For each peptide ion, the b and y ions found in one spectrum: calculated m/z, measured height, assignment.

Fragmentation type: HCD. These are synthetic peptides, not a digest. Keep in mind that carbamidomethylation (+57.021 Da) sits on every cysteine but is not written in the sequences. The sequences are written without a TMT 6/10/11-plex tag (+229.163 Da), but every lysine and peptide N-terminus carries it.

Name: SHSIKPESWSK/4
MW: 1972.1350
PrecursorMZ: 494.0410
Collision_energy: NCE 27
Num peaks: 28
227.634 28 b2 2+
232.158 28 y2 2+
271.150 111 b3 2+
325.197 28 y3 2+
327.692 55 b4 2+
337.883 416 b5 3+
376.276 305 y1
413.248 194 b7 3+
442.259 194 b8 3+
454.261 83 b2
463.308 611 y2
478.290 83 y8 3+
481.761 389 y6 2+
504.285 166 b9 3+
506.321 999 b5 2+
533.296 55 b10 3+
541.293 83 b3
619.369 111 b7 2+
649.387 166 y3
654.377 83 b4
660.390 194 y7 2+
662.885 194 b8 2+
716.932 28 y8 2+
736.419 194 y4
755.925 28 b9 2+
760.448 28 y9 2+
865.462 28 y5
962.514 83 y6

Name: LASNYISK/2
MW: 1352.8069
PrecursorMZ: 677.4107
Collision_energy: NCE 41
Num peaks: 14
343.254 979 b1
376.276 509 y1
414.291 649 b2
463.308 999 y2
501.323 340 b3
576.392 480 y3
615.366 819 b4
739.455 310 y4
778.430 849 b5
853.498 180 y5
891.514 380 b6
940.530 310 y6
978.546 120 b7
1011.567 410 y7

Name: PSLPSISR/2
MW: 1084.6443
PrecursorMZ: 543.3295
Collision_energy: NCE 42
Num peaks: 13
175.119 939 y1
262.151 180 y2
280.164 260 y5 2+
375.235 70 y3
414.255 629 b2
462.267 40 y4
527.339 999 b3
559.320 549 y5
624.392 80 b4
672.404 120 y6
711.424 649 b5
759.436 150 y7
824.508 80 b6

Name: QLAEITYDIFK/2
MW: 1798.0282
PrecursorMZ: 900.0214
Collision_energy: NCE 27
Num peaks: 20
358.229 669 b1
376.276 519 y1
471.313 559 b2
523.344 440 y2
542.350 450 b3
636.428 999 y3
671.393 599 b4
751.455 240 y4
784.477 569 b5
885.524 320 b6
914.518 240 y5
1015.566 440 y6
1048.588 90 b7
1128.650 240 y7
1163.615 470 b8
1257.693 200 y8
1276.699 140 b9
1328.730 250 y9
1423.767 90 b10
1441.814 230 y10

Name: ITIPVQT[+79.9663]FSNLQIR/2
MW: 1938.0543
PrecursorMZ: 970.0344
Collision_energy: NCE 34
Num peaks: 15
175.119 190 y1
288.203 40 y2
343.254 609 b1
416.262 50 y3
444.302 999 b2
557.386 959 b3
643.389 60 y5
654.439 30 b4
691.845 20 y11 2+
730.421 80 y6
753.507 130 b5
877.489 260 y7
881.566 80 b6
1382.683 100 y11
1596.815 150 y13